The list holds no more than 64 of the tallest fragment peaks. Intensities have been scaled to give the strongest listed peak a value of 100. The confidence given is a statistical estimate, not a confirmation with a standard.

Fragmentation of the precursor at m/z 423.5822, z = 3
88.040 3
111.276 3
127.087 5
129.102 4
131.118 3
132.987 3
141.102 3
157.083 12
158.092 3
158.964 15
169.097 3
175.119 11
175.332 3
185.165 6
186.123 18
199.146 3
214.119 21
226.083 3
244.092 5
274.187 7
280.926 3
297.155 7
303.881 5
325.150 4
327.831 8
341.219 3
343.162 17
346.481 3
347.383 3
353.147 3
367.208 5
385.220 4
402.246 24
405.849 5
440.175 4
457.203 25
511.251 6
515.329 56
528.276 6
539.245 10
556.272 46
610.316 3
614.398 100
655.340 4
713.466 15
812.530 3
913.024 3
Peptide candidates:
1) NVENVVVLQVR (confidence 99%)
Modified residues: none
Chemical formula: C55H97N17O17
Precursor mass error: -0.1 ppm
Backbone bonds with an ion: 9 of 10
Protein: Uncharacterized protein (NVIE_003100, A0A060HCP5)
Protein positions: 109-119
Measured neutral mass: 1267.725 Da
Fragment ions:
158.092,y1-NH3
175.119,y1
186.123,a2
199.146,internal-VV
214.119,b2
226.083,internal-EN-H2O
244.092,internal-EN
274.187,y2
325.150,b3-H2O
341.219,internal-VLQ
343.162,b3
385.220,y3-NH3
402.246,y3
440.175,b4-NH3
457.203,b4
515.329,y4
528.276,a5
539.245,b5-NH3
556.272,b5
614.398,y5
655.340,b6
713.466,y6
812.530,y7

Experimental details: This one is from Nitrososphaera viennensis EN76. Proteolysis was carried out with trypsin. The mass spectrometer used for acquisition was Q Exactive HF. Note that fragments of known charge are reported as if singly charged.